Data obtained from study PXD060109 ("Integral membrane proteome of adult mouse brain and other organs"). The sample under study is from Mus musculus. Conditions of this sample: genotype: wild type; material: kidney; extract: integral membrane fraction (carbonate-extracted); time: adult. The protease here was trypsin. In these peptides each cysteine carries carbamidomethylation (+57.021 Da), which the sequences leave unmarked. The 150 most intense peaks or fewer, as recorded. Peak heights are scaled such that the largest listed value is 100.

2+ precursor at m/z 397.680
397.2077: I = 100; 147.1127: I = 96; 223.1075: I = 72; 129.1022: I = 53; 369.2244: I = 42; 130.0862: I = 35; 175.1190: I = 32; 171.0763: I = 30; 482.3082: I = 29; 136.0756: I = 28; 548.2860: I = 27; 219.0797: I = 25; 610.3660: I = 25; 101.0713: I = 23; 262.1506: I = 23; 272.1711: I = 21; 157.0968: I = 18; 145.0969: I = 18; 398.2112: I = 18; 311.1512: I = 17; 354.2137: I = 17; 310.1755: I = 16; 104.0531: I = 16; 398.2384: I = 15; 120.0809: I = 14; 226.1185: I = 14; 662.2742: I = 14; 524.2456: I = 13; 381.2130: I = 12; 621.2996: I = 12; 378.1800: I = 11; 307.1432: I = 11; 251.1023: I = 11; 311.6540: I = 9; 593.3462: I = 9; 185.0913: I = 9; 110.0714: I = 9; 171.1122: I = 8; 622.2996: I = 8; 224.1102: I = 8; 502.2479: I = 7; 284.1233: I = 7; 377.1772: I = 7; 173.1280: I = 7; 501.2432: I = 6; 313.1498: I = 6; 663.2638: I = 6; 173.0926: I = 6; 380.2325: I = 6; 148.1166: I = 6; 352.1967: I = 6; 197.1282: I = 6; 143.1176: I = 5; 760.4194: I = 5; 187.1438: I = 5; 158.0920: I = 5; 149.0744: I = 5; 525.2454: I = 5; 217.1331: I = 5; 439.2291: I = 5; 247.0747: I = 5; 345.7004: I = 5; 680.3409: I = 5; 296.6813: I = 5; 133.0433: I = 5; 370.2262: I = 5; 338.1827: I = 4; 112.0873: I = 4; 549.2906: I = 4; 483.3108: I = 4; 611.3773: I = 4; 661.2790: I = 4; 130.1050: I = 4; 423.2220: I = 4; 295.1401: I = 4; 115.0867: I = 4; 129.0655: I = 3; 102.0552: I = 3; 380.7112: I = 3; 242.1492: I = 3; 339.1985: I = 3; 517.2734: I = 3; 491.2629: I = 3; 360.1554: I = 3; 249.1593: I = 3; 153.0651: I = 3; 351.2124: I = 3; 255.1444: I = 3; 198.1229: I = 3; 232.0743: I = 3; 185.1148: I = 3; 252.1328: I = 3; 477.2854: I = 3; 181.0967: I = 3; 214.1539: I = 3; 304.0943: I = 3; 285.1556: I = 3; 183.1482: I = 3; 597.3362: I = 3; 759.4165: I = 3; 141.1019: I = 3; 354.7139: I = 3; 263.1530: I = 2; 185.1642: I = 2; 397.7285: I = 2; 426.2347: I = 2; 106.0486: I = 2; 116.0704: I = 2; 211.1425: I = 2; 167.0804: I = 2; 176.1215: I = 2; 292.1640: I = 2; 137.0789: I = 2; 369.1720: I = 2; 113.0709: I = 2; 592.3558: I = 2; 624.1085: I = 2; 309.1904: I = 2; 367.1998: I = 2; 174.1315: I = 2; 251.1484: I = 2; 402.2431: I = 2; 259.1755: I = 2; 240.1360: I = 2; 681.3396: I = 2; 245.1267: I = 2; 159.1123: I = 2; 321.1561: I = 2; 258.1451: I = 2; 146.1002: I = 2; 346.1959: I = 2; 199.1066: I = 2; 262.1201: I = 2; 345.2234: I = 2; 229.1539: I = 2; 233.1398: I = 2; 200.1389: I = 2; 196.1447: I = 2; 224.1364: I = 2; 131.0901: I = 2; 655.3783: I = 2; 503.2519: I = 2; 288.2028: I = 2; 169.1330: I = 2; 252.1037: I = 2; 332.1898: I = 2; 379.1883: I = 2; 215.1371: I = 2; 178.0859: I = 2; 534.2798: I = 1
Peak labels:
| m/z | ion |
|---|---|
| 147.1127 | y1 |
| 307.1432 | y2 |
| 378.1800 | y3 |
| 491.2629 | y4 |
| 548.2860 | y5 |
| 247.0747 | b2 |
| 304.0943 | b3 |
| 129.1022 | y1-H2O |
| 130.0862 | y1-NH3 |
| 219.0797 | a2 |
| 242.1492 | int GLA |
| 104.0531 | imm(M) |
| 133.0433 | imm(C(cam)) |
| 130.1050 | y1-H2O iso1 |
| 131.0901 | y1-NH3 iso1 |
| 148.1166 | y1 iso1 |
| 549.2906 | y5 iso1 |
Best candidate: DMGLACK - very strong, 98%
Modified residues: only the fixed ones
Formula: C31H55N9O11S2
Monoisotopic mass: 793.3462 Da
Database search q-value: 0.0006
Order not shown by the fragments: D1-M2